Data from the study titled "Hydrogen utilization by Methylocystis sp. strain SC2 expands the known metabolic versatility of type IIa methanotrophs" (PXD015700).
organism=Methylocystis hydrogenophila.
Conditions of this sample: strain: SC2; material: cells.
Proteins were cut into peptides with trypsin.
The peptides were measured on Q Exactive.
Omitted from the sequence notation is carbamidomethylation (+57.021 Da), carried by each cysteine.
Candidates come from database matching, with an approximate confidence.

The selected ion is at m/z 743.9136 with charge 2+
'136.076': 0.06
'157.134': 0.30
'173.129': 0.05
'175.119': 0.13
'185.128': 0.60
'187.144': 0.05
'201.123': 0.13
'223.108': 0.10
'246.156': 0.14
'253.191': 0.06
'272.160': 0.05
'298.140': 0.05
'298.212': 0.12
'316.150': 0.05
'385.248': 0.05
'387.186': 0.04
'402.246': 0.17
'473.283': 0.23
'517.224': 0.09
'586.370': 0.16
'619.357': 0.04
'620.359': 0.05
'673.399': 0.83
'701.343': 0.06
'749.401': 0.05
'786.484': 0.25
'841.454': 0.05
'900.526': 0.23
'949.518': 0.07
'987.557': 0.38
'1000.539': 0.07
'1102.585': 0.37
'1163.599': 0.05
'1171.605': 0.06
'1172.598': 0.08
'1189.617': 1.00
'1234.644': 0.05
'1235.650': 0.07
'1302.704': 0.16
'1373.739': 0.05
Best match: LAISDSNISLAGVAR
Confidence in the match: very high, 99%
Precursor error: -1.7 ppm | Explained intensity: 87% | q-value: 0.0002 | From protein: BON domain-containing protein (EHO51_09180, A0A3G8M9G8) | Position in protein: 419-433 | Observed mass: 1485.813 Da | Order taken from the database: G12-V13
Labelled peaks: {"a2": 157.134, "internal IS-CO": 173.129, "y1": 175.119, "b2": 185.128, "internal IS": 201.123, "y2": 246.156, "internal AIS": 272.160, "internal ISD-H2O": 298.140, "b3": 298.212, "internal ISD": 316.150, "b4": 385.248, "internal AISD": 387.186, "y4": 402.246, "y5": 473.283, "y6": 586.370, "y7": 673.399, "b7": 701.343, "y8": 786.484, "y9": 900.526, "y10": 987.557, "y11": 1102.585, "y12-H2O": 1171.605, "y12-NH3": 1172.598, "y12": 1189.617, "y13": 1302.704, "y14": 1373.739}